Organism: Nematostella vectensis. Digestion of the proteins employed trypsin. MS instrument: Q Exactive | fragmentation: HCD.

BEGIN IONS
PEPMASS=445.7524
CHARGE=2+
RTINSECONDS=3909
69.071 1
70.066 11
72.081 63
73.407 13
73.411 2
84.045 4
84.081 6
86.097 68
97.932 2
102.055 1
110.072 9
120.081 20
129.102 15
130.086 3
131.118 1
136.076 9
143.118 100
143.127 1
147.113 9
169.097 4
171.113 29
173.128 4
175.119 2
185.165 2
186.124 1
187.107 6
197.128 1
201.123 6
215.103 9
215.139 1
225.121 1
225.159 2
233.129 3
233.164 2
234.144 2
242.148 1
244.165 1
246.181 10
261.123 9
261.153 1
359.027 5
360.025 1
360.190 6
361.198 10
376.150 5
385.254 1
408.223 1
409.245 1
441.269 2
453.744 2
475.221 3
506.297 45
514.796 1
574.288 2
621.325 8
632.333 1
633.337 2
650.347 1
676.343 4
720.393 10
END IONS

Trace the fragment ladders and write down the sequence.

For the precursor at m/z 445.7524 in charge state 2+, the neutral mass is 889.490 Da.

y series, reading in from the C-terminus, initial value water plus a proton (19.018):
y1 147.113: +128.095 = K
y2 246.181: +99.068 = V
y3 409.245: +163.064 = Y
y4 506.297: +97.052 = P
y5 621.325: +115.028 = D
y6 720.393: +99.068 = V
Whole peptide (MH+) minus the last y ion: 170.10 = a gap that could be A + V, or G + L/I

Reading, N- to C-terminus: (170.10 Da)VDPYVK (unresolved stretches are given as masses).

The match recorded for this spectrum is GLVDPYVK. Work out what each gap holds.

Gap 170.10 -> GL (170.106)
Calculated mass 889.491 Da; observed 889.490 Da.

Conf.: 99%
Ion assignments:
147.11  y1 +K
246.18  y2 +V
409.25  y3 +Y
506.30  y4 +P
621.33  y5 +D
720.39  y6 +V
171.11  b2 +GL
129.10  y1-H2O
130.09  y1-NH3
143.12  a2
187.11  internal VD-CO
215.10  internal VD
233.13  internal PY-CO
261.12  internal PY
360.19  internal PYV
376.15  internal DPY
475.22  internal VDPY
70.07  Imm-P
72.08  Imm-V
84.08  Imm-K-NH3
86.10  Imm-L/I
136.08  Imm-Y